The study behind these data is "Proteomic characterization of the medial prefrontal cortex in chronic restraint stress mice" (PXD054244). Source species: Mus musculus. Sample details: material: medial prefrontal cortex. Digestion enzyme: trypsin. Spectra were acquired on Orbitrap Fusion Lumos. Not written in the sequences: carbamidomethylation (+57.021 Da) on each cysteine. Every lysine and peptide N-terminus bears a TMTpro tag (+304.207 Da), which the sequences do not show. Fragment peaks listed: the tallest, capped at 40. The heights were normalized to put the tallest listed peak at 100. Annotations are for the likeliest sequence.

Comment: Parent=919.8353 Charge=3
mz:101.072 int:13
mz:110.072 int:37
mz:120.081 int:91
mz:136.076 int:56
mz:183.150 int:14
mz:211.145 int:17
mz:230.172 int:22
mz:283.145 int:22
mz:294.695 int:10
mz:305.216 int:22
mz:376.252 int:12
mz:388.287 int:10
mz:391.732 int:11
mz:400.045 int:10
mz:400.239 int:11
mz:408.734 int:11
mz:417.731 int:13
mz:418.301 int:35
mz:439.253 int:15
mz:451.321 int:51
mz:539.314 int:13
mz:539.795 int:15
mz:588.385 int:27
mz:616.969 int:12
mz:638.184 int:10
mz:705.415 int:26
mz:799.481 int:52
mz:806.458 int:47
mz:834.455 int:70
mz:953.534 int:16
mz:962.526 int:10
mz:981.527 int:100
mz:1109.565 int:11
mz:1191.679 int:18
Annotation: 101.072 = imm(Q), 110.072 = imm(H), 120.081 = imm(F), 136.076 = imm(Y), 183.150 = int. PL-CO, 211.145 = int. PL, 294.695 = y2^2, 305.216 = tag ion, 391.732 = y4-NH3^2, 400.239 = y4^2, 418.301 = b1, 451.321 = y1, 588.385 = y2, 705.415 = b4, 799.481 = y4, 806.458 = a5, 834.455 = b5, 953.534 = y13-H2O^2, 962.526 = y5, 981.527 = b6, 1191.679 = b8
Assignment: LGTEEFPLIDQTFYPNHK 0.99
Calculated mass: 2756.4671 Da
Intensity explained: 81%
Bonds covered: 9 of 17
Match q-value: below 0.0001
Protein: Synapsin-1 (Syn1, O88935)
Protein positions: 239-256
Neutral mass: 2756.484 Da
Order taken from the database: G2-E4, P7-L8, I9-F13, P15-N16